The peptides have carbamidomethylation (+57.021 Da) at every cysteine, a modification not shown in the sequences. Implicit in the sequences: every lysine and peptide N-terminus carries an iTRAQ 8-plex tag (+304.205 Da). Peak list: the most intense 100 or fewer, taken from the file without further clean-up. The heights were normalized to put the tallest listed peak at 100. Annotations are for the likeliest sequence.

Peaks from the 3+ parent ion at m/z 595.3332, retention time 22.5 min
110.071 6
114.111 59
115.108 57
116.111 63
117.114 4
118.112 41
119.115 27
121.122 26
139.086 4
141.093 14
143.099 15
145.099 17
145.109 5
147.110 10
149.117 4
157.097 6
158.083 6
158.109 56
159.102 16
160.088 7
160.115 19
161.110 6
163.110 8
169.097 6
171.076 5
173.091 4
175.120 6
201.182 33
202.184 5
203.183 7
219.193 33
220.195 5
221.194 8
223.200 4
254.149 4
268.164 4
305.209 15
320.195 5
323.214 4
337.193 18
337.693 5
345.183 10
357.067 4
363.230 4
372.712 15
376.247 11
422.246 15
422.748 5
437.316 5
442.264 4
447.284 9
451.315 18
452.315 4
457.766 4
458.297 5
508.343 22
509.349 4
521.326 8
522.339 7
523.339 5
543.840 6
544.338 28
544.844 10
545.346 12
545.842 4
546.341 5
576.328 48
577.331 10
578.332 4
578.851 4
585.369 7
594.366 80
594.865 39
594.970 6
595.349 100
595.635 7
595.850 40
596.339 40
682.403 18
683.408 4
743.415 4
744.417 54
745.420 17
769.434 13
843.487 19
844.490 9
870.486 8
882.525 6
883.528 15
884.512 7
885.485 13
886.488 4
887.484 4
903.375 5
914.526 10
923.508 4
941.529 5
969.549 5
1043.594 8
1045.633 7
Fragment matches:
ion	m/z
y1	451.315
y2	508.343
y4	682.403
y5	769.434
y6	870.486
y7	941.529
b1	376.247
b2	447.284
b3	576.328
b5	744.417
b6	843.487
b7	914.526
y7-H2O	923.508
internal PAV	268.164
reporter ion	114.111
reporter ion	115.108
reporter ion	116.111
reporter ion	117.114
reporter ion	118.112
reporter ion	119.115
reporter ion	121.122
y1+i	452.315
y2+i	509.349
b3+i	577.331
b3+2i	578.332
y4+i	683.408
b5+i	745.420
b6+i	844.490
Best hit: AAEPAVATSSSGK
Conf.: secure
Competing matches: none close
Backbone bonds with an ion: 10 of 12; Source protein: Medium-chain specific acyl-CoA dehydrogenase, mitochondrial (C7M84_025422, A0A423TY88); Location: 24-36; Precursor neutral mass: 1782.978 Da; Specificity: one end was not made by the enzyme; Stretches of unproven order: P4-A5

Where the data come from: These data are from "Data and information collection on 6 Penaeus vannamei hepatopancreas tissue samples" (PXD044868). Material from Penaeus vannamei was analysed. Conditions of this sample: material: hepatopancreas; treatment: white spot syndrome virus infection; time: 12 h post infection. The protease used was trypsin. The mass spectrometer was Q Exactive HF.